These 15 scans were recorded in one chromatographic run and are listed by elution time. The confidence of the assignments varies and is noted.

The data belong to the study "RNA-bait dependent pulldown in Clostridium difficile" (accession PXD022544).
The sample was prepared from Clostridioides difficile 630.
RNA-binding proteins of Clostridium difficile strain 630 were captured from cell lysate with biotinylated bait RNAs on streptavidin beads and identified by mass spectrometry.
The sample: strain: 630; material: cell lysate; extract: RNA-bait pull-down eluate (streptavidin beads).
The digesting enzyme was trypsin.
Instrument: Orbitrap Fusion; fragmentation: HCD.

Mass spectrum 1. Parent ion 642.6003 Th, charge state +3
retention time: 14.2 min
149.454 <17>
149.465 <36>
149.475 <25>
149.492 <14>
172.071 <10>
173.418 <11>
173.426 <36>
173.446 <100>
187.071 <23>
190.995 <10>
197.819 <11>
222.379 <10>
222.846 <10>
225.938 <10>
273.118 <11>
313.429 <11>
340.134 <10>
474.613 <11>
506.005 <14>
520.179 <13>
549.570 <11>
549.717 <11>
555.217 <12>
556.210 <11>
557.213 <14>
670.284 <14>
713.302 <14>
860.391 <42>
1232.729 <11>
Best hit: no confident match

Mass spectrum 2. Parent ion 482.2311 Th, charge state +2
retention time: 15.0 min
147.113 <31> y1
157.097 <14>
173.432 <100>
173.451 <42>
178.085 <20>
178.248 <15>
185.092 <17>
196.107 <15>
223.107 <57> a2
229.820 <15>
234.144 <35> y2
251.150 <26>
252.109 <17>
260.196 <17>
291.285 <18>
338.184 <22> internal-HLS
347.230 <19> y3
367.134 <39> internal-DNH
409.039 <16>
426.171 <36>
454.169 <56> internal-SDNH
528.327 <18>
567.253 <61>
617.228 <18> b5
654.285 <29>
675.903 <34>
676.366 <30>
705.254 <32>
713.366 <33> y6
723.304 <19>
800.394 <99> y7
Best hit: YSDNHLSK
Reliability: 85%
Not ruled out: something unlisted - 15%
Precursor error: +2.0 ppm; Explained intensity: 41%; Bond coverage: 5 of 7; Source protein: Transcriptional regulator, RpiR family (CD630_30440, Q184N2); Location: 212-219; Protein's organism: Clostridioides difficile; Residues the ladder does not order: D3-H5

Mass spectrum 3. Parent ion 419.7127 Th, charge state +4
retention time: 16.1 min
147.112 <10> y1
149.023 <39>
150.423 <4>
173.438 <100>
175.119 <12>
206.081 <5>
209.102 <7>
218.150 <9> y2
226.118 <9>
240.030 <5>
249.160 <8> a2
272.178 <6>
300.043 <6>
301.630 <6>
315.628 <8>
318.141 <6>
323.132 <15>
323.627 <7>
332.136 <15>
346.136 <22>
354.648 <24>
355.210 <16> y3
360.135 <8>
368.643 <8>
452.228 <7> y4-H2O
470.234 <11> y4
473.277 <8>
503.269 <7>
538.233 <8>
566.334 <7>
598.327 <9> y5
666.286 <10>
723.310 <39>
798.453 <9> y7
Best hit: IYDDKNESIKDHAK
Reliability: 90%
Not ruled out: none in contention
Precursor error: +0.2 ppm; Explained intensity: 17%; Bond coverage: 6 of 13; Source protein: Phage-related cell wall hydrolase (CD630_21870, Q185X5); Location: 217-230; Protein's organism: Clostridioides difficile; Residues the ladder does not order: I1-E7, S8-I9

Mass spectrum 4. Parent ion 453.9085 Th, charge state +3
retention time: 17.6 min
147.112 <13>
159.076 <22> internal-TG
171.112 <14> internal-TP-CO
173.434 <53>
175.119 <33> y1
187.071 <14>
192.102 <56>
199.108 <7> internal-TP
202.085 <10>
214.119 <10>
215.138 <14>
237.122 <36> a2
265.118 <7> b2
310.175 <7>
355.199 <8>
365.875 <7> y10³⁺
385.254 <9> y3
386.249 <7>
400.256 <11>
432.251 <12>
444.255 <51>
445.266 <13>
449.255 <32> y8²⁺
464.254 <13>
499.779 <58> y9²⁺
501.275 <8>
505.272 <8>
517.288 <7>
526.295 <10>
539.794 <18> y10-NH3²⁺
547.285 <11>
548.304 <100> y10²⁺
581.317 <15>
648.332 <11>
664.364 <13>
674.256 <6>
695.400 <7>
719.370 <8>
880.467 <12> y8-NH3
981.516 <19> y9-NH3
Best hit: YTPTGGNRQPIR
Reliability: 90%
Not ruled out: none in contention
Precursor error: -1.3 ppm; Explained intensity: 48%; Bond coverage: 5 of 11; Source protein: 4fe-4s binding domain protein (CD630_07060, Q189Q2); Location: 110-121; Protein's organism: Clostridioides difficile; Residues the ladder does not order: Y1-T2, G5-Q9, P10-I11

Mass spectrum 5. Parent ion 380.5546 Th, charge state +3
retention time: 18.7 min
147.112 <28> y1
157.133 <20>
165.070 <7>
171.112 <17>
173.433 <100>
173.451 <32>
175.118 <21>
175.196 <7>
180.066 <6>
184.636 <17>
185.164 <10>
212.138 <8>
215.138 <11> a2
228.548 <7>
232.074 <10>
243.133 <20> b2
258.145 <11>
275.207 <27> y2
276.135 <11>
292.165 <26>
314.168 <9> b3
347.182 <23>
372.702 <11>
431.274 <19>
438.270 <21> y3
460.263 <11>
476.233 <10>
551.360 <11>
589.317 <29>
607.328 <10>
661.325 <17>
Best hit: LEAIM[Oxidation]KYKK
Reliability: 70%
Not ruled out: something unlisted - 30%

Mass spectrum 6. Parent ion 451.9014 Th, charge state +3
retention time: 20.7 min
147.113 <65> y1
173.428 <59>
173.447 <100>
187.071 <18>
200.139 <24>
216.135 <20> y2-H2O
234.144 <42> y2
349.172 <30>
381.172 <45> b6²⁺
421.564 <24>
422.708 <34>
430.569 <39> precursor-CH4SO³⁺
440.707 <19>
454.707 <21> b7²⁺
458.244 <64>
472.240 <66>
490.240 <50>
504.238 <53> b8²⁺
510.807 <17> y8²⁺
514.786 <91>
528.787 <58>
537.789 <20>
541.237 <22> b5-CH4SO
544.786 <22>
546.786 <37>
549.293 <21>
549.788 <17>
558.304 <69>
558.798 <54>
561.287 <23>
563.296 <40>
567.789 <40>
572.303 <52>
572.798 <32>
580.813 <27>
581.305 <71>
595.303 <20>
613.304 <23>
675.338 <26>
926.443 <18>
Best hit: M[Oxidation]ADRDRFVLSK
Reliability: 75%
Not ruled out: something unlisted - 25%

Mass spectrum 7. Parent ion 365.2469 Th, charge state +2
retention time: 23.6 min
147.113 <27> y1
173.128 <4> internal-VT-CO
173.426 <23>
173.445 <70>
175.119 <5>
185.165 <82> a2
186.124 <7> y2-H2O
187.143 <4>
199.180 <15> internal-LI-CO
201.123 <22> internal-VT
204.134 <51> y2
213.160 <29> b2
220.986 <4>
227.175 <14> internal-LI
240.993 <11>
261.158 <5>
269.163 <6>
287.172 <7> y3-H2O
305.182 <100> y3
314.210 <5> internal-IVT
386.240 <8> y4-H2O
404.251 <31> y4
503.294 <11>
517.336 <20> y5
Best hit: VLIVTGK
Reliability: 95%
Not ruled out: none in contention
Precursor error: -0.5 ppm; Explained intensity: 75%; Bond coverage: 5 of 6; Source protein: Iron-containing alcohol dehydrogenase (CD630_02740, Q18D18); Location: 32-38; Protein's organism: Clostridioides difficile; Residues the ladder does not order: V1-L2

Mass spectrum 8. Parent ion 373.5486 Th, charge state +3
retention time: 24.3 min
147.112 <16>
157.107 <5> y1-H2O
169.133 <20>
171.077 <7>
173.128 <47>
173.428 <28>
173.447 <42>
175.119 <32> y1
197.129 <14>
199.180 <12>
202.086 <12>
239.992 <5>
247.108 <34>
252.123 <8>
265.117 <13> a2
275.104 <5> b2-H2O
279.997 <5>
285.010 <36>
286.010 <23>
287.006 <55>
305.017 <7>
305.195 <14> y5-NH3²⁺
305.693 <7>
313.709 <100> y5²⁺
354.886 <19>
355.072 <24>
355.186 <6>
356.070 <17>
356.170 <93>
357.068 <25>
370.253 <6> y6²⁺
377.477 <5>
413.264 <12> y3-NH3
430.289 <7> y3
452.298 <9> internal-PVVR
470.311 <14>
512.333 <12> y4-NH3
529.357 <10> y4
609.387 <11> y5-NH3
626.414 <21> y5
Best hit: EYSIPVVRR
Reliability: 95%
Not ruled out: none in contention
Precursor error: -0.4 ppm; Explained intensity: 31%; Bond coverage: 5 of 8; Source protein: lipoate--protein ligase (lplA, Q186L0); Location: 58-66; Protein's organism: Clostridioides difficile; Residues the ladder does not order: E1-S3, V7-R8

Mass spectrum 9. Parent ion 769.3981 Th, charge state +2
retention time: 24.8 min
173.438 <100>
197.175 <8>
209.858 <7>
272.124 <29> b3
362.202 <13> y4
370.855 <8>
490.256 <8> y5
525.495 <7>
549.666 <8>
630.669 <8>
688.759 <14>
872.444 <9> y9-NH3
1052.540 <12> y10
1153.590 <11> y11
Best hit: AAELTYQASLQTGGK
Reliability: 90%
Not ruled out: none in contention
Precursor error: +2.1 ppm; Explained intensity: 34%; Bond coverage: 5 of 14; Source protein: Flagellar hook-associated protein FlgL (Or HAP3) (flgL, Q18CX5); Location: 286-300; Protein's organism: Clostridioides difficile; Residues the ladder does not order: A1-E3, Y6-L10, T12-K15

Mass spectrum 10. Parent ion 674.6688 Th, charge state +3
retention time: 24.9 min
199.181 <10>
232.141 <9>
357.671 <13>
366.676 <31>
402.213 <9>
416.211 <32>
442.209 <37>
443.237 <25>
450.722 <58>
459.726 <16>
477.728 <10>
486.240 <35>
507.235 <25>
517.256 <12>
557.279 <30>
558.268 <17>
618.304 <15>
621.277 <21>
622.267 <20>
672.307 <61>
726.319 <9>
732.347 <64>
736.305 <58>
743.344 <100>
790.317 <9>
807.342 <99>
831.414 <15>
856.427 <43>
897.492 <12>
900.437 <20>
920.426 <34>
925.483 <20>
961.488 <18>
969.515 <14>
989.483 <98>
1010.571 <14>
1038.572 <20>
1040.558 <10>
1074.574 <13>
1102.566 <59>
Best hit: no reliable match
Seems to contain ions of: M[Oxidation]RVNTNVSALIANNQM[Oxidation]GR (3+), giving 232.14 y2 | 507.24 y4 | 517.26 b4 | 618.30 b5 | 621.28 y5 | 732.35 b6 | 831.41 b7 | 989.48 b9 | 1102.57 b10

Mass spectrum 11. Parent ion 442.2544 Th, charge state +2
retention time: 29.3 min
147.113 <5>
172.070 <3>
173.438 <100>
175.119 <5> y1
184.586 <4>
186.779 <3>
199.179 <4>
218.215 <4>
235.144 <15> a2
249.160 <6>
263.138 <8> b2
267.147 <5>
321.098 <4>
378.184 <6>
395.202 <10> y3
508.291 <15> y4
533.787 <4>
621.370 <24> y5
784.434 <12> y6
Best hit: VYLLGYR
Reliability: 95%
Not ruled out: none in contention
Precursor error: -2.4 ppm; Explained intensity: 37%; Bond coverage: 5 of 6; Source protein: DNA replication protein DnaD/DnaB (dnaD, Q181Q4); Location: 35-41; Protein's organism: Clostridioides difficile; Residues the ladder does not order: G5-Y6

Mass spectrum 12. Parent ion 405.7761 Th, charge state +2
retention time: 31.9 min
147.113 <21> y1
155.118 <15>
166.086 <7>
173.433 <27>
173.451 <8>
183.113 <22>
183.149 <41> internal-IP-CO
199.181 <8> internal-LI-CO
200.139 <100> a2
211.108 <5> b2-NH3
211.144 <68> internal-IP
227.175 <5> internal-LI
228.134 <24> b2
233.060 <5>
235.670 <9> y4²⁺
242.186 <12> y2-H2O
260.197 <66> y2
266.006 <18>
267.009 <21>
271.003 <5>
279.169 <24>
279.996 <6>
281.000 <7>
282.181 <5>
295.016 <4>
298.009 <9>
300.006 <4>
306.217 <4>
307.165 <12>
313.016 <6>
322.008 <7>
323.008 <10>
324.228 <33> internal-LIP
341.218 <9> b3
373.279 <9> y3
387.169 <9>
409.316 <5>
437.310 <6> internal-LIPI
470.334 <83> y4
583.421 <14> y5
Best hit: NLIPILK
Reliability: 75%
Not ruled out: something unlisted - 25%

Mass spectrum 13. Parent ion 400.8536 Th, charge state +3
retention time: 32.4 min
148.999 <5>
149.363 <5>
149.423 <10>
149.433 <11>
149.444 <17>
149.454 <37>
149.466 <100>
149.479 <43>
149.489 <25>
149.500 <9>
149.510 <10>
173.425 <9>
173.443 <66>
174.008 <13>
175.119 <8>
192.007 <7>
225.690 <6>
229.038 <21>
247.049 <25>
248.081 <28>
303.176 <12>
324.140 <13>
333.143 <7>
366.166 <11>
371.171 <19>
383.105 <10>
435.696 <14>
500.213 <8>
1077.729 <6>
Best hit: no reliable match

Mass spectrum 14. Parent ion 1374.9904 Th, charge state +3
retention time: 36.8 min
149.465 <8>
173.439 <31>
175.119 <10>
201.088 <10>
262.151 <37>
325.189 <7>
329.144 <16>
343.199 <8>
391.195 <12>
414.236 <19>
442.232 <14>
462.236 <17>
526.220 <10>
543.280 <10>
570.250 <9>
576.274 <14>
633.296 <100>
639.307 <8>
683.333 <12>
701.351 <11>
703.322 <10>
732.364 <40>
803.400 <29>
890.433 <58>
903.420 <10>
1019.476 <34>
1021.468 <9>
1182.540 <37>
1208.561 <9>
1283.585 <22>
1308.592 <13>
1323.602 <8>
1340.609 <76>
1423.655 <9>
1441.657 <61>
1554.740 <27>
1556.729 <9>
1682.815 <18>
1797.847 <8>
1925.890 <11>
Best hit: none found

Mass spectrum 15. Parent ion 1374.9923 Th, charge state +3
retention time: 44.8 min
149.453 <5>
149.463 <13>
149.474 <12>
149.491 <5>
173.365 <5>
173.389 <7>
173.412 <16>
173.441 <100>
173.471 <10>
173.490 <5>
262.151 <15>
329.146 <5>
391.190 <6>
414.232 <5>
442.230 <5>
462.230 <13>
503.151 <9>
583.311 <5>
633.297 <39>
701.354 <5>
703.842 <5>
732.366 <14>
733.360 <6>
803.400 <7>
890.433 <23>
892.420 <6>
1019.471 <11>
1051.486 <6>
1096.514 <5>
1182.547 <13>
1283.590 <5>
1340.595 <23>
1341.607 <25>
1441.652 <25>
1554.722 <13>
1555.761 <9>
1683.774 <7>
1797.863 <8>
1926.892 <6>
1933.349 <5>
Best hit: unknown